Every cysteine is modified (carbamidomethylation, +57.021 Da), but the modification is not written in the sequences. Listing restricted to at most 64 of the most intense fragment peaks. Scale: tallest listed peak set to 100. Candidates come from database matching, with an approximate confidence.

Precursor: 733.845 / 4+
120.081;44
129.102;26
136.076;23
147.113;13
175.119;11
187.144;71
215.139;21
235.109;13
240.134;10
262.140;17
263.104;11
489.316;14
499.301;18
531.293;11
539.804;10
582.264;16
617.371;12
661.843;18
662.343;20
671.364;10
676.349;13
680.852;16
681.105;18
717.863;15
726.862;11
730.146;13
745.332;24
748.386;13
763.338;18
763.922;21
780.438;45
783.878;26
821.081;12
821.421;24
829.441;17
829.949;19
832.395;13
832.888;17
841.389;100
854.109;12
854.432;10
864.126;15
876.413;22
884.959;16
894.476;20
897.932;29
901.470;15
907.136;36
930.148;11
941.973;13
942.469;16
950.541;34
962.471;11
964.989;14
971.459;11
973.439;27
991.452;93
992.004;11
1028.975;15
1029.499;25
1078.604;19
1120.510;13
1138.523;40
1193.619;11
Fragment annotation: y1 +R at 175.119; y4 +SKV at 489.316; y5 +Q at 617.371; y6 +Y at 780.438; y8 +GI at 950.541; y9 +Q at 1078.604; y9++ at 539.804; y10 +D at 1193.619; y11++ +E at 661.843; y13++ +DE at 783.878; y14++ +D at 841.389; y15++ +L at 897.932; y16++ +F at 971.459; y17++ +D at 1028.975; b6 at 763.338; b7 +L at 876.413; b8 +D at 991.452; b9 +F at 1138.523; y9-NH3++ at 531.293; y14-H2O++ at 832.395; y14-NH3++ at 832.888; y16-H2O++ at 962.471; b5-H2O at 582.264; b6-H2O at 745.332; b8-H2O at 973.439; b9-H2O at 1120.510; int DF-CO at 235.109; int DF at 263.104; F immonium at 120.081; Y immonium at 136.076; y11++ isotope at 662.343
Match: EAQRDYLDFLDDEEDQGIYQSKVR [near certain]
Mods: none; Chemical formula: C126H190N34O47; Explained intensity: 57%; Cleavages seen: 14 of 23; From protein: DNA replication licensing factor MCM3 (MCM3, P25205); Location: 14-37; Species: Homo sapiens

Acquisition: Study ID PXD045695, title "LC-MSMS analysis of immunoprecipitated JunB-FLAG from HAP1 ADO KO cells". Biological source: Homo sapiens. Sample details: strain: HAP1; material: cells; genotype: ADO knockout, transfected with JUNB-FLAG plasmid; health: chronic myelogenous leukemia derived cell line; treatment: non-targeting control siRNA; dose: 25 nM siRNA; medium: IMDM; extract: JUNB-FLAG immunoprecipitation (Flag-Trap), Arg-C digest. Precursors were fragmented using HCD; instrument: Orbitrap Eclipse.